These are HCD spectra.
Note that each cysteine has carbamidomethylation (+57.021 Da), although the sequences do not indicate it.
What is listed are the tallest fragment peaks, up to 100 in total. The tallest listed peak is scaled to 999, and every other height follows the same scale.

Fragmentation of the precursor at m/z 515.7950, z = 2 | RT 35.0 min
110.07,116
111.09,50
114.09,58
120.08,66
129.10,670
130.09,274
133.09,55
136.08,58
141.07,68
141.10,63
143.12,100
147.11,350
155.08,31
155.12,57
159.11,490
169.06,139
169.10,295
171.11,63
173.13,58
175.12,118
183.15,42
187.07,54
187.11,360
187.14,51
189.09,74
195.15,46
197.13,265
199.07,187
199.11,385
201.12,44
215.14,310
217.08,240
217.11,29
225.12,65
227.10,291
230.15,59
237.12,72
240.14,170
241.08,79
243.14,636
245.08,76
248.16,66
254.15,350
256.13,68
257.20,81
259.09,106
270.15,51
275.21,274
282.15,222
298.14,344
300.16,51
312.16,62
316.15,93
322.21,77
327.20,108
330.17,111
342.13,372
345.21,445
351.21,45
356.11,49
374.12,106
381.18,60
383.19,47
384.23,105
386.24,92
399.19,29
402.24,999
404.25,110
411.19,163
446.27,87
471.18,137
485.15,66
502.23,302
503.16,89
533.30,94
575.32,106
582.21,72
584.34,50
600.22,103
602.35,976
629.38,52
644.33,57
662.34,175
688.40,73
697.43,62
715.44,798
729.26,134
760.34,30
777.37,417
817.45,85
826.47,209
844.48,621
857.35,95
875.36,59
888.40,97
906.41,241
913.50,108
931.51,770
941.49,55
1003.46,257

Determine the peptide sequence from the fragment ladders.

With m/z 515.7950 and charge 2+, the precursor has a neutral mass of 1029.575 Da.

The y ions, taken from the C-terminus, build up from water plus a proton (19.018):
y1 147.11: +128.09 = K
y2 248.16: +101.05 = T
y3 345.21: +97.05 = P
y4 402.24: +57.03 = G
y6 602.35: +200.11 = a mass that would fit L/I + S, or T + V
y7 715.44: +113.09 = L/I
y8 844.48: +129.04 = E
y9 931.51: +87.03 = S
Beyond the last y ion, up to the whole peptide (MH+): 99.07 = V

Start at 1.007 (a proton) and follow the b series from the N-terminus:
b2 187.11: +186.10 = a mass that would fit S + V
b3 316.15: +129.04 = E

So far the sequence reads VSEL<gap 200.11>GPTK, with masses in place of the unread parts. Read L as L or I.

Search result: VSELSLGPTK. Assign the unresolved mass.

- SL: calculated 200.116, observed 200.11
Whole peptide: calculated 1029.571 Da, measured 1029.575.

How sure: 0.99
Identified fragments:
ion	m/z
y1	147.11
y2	248.16
y3	345.21
y4	402.24
y6	602.35
y7	715.44
y8	844.48
y9	931.51
b2	187.11
b3	316.15
y1-H2O	129.10
y1-NH3	130.09
y2-H2O	230.15
y3-H2O	327.20
y4-H2O	384.23
y6-H2O	584.34
y7-H2O	697.43
y8-H2O	826.47
y9-H2O	913.50
b2-H2O	169.10
b3-H2O	298.14
a2	159.11
internal LG-CO	143.12
internal GP	155.08
internal LG	171.11
internal LS-CO	173.13
internal SE-CO	189.09
internal SE-H2O	199.07
internal PT	199.11
internal LS	201.12
internal EL-CO	215.14
internal SE	217.08
internal EL-H2O	225.12
internal EL	243.14
internal GPT	256.13
internal SEL-H2O	312.16
internal SEL	330.17